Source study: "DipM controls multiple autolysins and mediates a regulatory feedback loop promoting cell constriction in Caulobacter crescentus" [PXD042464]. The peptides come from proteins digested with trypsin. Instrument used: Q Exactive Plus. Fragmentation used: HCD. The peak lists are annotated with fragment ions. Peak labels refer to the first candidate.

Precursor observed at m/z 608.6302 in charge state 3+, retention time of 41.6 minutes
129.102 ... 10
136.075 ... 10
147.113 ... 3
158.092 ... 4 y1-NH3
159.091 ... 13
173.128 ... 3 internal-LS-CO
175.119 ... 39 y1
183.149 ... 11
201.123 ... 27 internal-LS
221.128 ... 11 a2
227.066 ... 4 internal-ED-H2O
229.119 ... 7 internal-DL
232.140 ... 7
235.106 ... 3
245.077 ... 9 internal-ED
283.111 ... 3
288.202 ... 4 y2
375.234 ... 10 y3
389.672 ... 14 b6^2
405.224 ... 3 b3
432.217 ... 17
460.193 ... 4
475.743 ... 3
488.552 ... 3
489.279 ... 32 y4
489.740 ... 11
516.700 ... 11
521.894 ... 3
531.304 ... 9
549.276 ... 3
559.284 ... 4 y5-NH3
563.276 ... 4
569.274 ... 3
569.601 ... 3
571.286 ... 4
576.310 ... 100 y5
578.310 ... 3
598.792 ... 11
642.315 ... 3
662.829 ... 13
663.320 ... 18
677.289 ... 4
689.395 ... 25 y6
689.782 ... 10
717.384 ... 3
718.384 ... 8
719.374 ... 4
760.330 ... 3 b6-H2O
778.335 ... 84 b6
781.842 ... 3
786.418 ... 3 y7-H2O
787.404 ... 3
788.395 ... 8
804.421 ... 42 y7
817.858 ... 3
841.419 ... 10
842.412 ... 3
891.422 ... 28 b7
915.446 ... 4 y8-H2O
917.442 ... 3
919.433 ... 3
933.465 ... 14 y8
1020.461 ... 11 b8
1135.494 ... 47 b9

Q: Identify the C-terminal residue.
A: R = arginine.

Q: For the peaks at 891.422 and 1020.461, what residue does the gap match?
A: The distance between the peaks is 129.039, which fits the residue mass of glutamate (E), 129.043.

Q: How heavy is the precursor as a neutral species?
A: Mass (neutral) 1822.869 Da, computed as (m/z − 1.00728) × 3.

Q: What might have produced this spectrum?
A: TFREEDLEDLSNSIR
Posterior probability: 99%

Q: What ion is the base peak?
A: The ion y5 accounts for m/z 576.310: the last 5 residues (SNSIR), charge 1+.